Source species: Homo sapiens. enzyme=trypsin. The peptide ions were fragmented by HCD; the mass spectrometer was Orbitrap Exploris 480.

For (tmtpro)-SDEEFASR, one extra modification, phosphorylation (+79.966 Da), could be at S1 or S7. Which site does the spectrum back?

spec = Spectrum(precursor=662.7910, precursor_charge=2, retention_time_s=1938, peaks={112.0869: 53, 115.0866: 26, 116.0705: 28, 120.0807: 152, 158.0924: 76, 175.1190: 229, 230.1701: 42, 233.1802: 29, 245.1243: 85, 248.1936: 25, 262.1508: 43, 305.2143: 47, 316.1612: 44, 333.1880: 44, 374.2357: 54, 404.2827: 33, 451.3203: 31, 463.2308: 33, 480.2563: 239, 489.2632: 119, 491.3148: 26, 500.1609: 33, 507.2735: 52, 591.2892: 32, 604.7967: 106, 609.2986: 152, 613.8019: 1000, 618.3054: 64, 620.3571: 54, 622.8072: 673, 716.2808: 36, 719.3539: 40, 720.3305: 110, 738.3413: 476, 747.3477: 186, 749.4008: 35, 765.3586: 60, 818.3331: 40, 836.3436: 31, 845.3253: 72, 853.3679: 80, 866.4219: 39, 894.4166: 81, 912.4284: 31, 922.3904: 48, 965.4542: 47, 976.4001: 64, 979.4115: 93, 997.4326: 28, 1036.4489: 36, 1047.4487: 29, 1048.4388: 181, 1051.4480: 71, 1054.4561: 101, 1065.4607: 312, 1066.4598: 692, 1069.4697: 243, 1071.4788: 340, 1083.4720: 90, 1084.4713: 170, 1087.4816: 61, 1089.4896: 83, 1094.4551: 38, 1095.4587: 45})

Localized to S1: (tmtpro)-S(ph)DEEFASR. A modification at S1 accounts for y4 at 480.2563, y5 at 609.2986 and y6 at 738.3413, whereas one at S7 does not.

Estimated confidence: 99%
Identified fragments:
m/z 112.0869: Imm-R-NH3
m/z 120.0807: Imm-F
m/z 158.0924: y1-NH3
m/z 175.1190: y1
m/z 245.1243: y2-NH3
m/z 262.1508: y2
m/z 305.2143: tag ion
m/z 316.1612: y3-NH3
m/z 333.1880: y3
m/z 463.2308: y4-NH3
m/z 480.2563: y4
m/z 489.2632: b2-H3PO4
m/z 591.2892: y5-H2O
m/z 609.2986: y5
m/z 613.8019: precursor-H3PO4^2
m/z 618.3054: b3-H3PO4
m/z 716.2808: b3
m/z 720.3305: y6-H2O
m/z 738.3413: y6
m/z 747.3477: b4-H3PO4
m/z 836.3436: y7-NH3
m/z 845.3253: b4
m/z 853.3679: y7
m/z 894.4166: b5-H3PO4
m/z 965.4542: b6-H3PO4